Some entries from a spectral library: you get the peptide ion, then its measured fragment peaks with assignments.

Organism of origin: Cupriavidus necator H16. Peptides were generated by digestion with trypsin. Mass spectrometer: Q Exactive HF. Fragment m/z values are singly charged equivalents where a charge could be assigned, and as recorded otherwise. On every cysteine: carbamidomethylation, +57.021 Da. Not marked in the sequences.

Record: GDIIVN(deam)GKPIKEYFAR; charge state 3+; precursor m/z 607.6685
  101.0715 = 42
  110.0718 = 35
  115.0869 = 20
  120.0811 = 68 Imm-F
  123.5984 = 13
  127.0503 = 98
  127.5371 = 12
  129.1024 = 999
  130.0868 = 15
  134.8976 = 16
  136.0764 = 75 Imm-Y
  139.0868 = 14
  141.1026 = 27
  143.1189 = 15
  145.0609 = 38 a2
  147.1131 = 43
  149.6122 = 13
  158.0930 = 18 y1-17
  159.0773 = 15
  169.0978 = 28
  172.0716 = 12
  173.0561 = 67 b2
  175.1189 = 139 y1
  183.1492 = 82 int. PI-28
  185.0923 = 53
  185.1651 = 156 int. IV-28
  186.1239 = 140 int. GK
  193.0961 = 24
  195.1509 = 14
  199.1809 = 111 int. II-28
  201.1233 = 32 int. DI-28
  211.1458 = 30 int. PI
  211.1960 = 72
  213.0874 = 67
  213.1603 = 50 int. IV
  217.1355 = 31
  226.1556 = 28 int. KP
  227.1759 = 42 int. II
  229.1198 = 22 int. DI
  232.1399 = 15
  237.1239 = 20
  240.1350 = 56
  244.1663 = 99
  246.1544 = 15 y2
  258.1452 = 93 a3
  265.1198 = 27
  272.1249 = 26 int. VN(deam)G
  283.1405 = 260
  286.1400 = 449 b3
  301.1506 = 91 int. N(deam)GK
  305.2191 = 19
  328.1123 = 14
  339.2409 = 29 int. KPI
  353.2184 = 26
  357.2146 = 23
  371.2279 = 26 a4
  382.2086 = 25
  385.2079 = 23 int. IVN(deam)G
  393.2223 = 23 y3
  399.2245 = 61 b4
  400.2205 = 90 int. VN(deam)GK
  407.2146 = 15 y6^2+
  460.2839 = 17
  556.2909 = 93 y4
  576.3314 = 24 y9^2+
  685.3340 = 106 y5
  717.4033 = 20
  733.4052 = 16
  768.4344 = 36 y13^2+
  768.9205 = 18
  813.4260 = 110 y6
  926.5023 = 24 y7
  1006.5361 = 17 y8-17
  1023.5651 = 789 y8
  1208.6791 = 69 y10
  1323.7067 = 211 y11
  1422.7694 = 181 y12
Reliability: secure